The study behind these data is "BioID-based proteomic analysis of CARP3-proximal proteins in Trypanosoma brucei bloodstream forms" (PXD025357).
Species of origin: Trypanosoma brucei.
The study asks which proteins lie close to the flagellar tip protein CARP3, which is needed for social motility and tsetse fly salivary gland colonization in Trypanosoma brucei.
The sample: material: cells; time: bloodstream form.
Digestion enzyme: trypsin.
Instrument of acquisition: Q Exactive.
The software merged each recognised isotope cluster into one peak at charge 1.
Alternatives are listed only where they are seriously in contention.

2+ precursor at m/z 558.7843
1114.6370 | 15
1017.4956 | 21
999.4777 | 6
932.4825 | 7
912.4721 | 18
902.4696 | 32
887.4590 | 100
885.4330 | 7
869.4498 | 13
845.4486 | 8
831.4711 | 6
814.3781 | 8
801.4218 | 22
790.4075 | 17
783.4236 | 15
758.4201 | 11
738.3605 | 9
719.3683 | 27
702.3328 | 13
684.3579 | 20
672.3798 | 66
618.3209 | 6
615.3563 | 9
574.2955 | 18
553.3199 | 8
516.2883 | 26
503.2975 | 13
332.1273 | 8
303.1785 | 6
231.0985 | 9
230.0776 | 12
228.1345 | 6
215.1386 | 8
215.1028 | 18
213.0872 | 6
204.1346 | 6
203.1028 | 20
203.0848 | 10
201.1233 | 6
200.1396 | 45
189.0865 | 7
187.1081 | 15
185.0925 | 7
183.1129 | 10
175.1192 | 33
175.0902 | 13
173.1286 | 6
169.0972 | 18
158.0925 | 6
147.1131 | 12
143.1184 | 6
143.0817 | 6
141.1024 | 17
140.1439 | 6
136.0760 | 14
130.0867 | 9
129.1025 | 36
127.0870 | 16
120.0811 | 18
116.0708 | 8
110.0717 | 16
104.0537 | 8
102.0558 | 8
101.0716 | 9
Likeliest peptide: VDTEGVNLNR
Confidence: 99%
Lower-ranked matches: none
Calculated mass: 1115.5571 Da | Precursor mass error: -2.7 ppm | Matched intensity: 27% | Bond coverage: 7 of 9 | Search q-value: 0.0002 | From protein: Cytosolic carboxypeptidase-like protein 5 (Tb04.29M18.130, Q583K9) | Position in protein: 422-431 | Species: Trypanosoma brucei
Matched peaks: imm E at 102.0558, y1-NH3 at 158.0925, y1 at 175.1192, a2 at 187.1081, b2 at 215.1028, y4 at 516.2883, y5 at 615.3563, y6 at 672.3798, y7 at 801.4218, y8 at 902.4696, y9-H2O at 999.4777, y9 at 1017.4956